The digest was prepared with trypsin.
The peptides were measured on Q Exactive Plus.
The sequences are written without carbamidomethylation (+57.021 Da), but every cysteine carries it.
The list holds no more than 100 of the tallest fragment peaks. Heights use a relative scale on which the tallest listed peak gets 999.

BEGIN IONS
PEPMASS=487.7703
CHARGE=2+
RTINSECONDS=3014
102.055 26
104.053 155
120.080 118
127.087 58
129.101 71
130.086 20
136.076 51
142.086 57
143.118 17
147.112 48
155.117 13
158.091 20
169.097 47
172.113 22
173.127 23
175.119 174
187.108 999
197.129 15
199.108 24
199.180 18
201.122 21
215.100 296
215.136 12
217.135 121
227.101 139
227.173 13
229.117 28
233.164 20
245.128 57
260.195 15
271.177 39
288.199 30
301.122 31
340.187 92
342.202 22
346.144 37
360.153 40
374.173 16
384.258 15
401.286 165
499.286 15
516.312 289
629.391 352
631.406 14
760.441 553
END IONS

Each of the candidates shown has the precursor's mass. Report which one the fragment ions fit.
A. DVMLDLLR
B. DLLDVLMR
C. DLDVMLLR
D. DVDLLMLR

Answer: A
Matching the b and y ions to the spectrum gives 8 for A, 3 for B, 5 for C and 4 for D.

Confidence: very strong
Explained peaks: {"imm M": 104.05, "y1-NH3": 158.09, "y1": 175.12, "a2": 187.11, "internal LL-CO": 199.18, "internal LD-CO": 201.12, "b2": 215.10, "internal LL": 227.17, "internal LD": 229.12, "y2-NH3": 271.18, "y2": 288.20, "internal LDL": 342.20, "b3": 346.14, "y3-NH3": 384.26, "y3": 401.29, "y4-NH3": 499.29, "y4": 516.31, "y5": 629.39, "y6": 760.44}